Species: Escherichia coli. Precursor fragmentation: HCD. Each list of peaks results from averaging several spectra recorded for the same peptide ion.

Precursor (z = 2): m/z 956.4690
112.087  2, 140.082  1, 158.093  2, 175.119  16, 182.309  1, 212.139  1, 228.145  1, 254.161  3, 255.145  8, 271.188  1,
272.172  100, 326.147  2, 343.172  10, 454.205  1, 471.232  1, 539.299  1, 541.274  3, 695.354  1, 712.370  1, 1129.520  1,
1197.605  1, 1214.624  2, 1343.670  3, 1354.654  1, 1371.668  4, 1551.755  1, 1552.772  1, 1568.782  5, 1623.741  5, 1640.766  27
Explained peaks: 112.09 is immonium R-NH3, 158.09 is y1-NH3, 175.12 is y1, 228.15 is b2, 254.16 is y2-H2O, 255.15 is y2-NH3, 272.17 is y2, 326.15 is b3-NH3, 343.17 is b3, 454.21 is b4-NH3, 471.23 is b4, 541.27 is y5, 712.37 is b6, 1343.67 is a12, 1371.67 is b12, 1551.76 is y14-H2O, 1552.77 is y14-H2O isotope, 1623.74 is b15-NH3, 1640.77 is b15
What it could be:
#1 RADQIQWS[+15.9949]AGIEPGDPR, probability 0.99
Modifications: oxidation on S8
Formula: C81H126N26O28
Calculated mass: 1910.9235 Da
Protein: Isocitrate lyase (aceA, P0A9G6)
Protein's organism: Escherichia coli
Stretches of unproven order: R1-A2, I5-Q6, W7-E12, P13-D15